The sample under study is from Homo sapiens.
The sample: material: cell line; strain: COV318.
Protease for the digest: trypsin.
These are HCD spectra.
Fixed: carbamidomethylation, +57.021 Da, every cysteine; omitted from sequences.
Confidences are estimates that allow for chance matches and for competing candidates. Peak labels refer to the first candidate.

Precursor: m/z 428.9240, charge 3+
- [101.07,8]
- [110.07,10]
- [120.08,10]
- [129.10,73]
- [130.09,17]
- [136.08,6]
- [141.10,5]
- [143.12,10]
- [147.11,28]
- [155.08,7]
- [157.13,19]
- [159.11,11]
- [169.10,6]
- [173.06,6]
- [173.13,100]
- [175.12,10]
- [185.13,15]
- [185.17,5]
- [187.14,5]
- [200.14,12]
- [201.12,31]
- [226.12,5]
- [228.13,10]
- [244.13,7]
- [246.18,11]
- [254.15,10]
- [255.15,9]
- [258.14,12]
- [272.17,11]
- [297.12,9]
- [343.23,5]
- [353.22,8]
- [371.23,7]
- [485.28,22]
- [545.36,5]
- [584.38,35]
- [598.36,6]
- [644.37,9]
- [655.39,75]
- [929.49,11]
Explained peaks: y1 +K (147.11), y2 +V (246.18), y3++ +V (173.13), y5 +TV (545.36), b2 +LA (185.13), b4 +SV (371.23), y1-H2O (129.10), y1-NH3 (130.09), b3-H2O (254.15), b4-H2O (353.22), a2 (157.13), a4 (343.23), internal ASV (258.14), immonium Q (101.07)
Possible identities:
#1 LASVPGSQTVVVK (99%)
Modifications: none; Theoretical neutral mass: 1283.7449 Da; Mass error: +4.1 ppm; Share of listed intensity explained: 48%; Bond coverage: 6 of 12; Protein's organism: Homo sapiens; Neutral mass: 1283.750 Da; Stretches of unproven order: L1-A2, S3-V4, P5-Q8, T9-V10